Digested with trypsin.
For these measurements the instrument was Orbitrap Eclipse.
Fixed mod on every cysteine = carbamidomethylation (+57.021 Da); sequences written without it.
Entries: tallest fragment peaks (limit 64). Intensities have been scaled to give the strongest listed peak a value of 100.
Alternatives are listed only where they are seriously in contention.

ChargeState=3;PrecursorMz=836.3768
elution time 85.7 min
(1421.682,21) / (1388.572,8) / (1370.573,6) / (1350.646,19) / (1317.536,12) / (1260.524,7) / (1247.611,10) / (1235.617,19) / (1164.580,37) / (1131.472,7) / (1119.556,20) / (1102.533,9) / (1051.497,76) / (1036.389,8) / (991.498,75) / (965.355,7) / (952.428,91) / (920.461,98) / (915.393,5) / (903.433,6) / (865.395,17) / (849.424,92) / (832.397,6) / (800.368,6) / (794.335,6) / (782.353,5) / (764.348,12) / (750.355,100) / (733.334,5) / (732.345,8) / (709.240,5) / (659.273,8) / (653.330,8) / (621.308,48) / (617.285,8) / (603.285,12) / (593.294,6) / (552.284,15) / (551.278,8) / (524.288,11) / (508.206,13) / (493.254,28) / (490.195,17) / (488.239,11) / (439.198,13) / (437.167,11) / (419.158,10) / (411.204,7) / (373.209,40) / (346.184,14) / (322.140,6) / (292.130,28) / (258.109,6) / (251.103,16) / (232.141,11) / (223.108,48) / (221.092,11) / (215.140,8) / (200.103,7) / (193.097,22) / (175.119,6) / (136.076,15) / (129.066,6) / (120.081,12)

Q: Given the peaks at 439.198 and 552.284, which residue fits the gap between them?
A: The spacing of 113.086 matches leucine or isoleucine (L/I), whose residue mass is 113.084.

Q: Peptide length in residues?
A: Length: 23 residues.

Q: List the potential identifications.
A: GYAFLTM[Oxidation]DSEEGAQAAVEQFNGR (0.99)

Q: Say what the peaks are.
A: 175.12 -> y1+, 232.14 -> y2+, 346.18 -> y3+, 493.25 -> y4+, 621.31 -> y5+, 750.36 -> y6+, 849.42 -> y7+, 920.46 -> y8+, 991.50 -> y9+, 1119.56 -> y10+, 1247.61 -> y12+, 221.09 -> b2+, 292.13 -> b3+, 439.20 -> b4+, 552.28 -> b5+, 653.33 -> b6+, 800.37 -> b7+, 915.39 -> b8+, 1131.47 -> b10+, 1317.54 -> b12+, 1388.57 -> b13+, 732.35 -> y6-H2O+, 733.33 -> y6-NH3+, 832.40 -> y7-NH3+, 903.43 -> y8-NH3+, 1102.53 -> y10-NH3+, 551.28 -> y10-H2O++, 782.35 -> b7-H2O+, 193.10 -> a2+, 411.20 -> a4+, 524.29 -> a5+, 129.07 -> internal-GA, 200.10 -> internal-AQ, 215.14 -> internal-LT, 258.11 -> internal-EQ, 120.08 -> Imm-F, 136.08 -> Imm-Y

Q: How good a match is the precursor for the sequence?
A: Theory gives m/z 836.3763; the error is then +0.6 ppm.

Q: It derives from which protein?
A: RRM domain-containing protein (KIW84_023984, A0A9D4YED9, Pisum sativum), residues 128 to 150.

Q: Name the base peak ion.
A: At m/z 750.355 the ion is y6+, which denotes the last 6 residues (EQFNGR), charge 1+.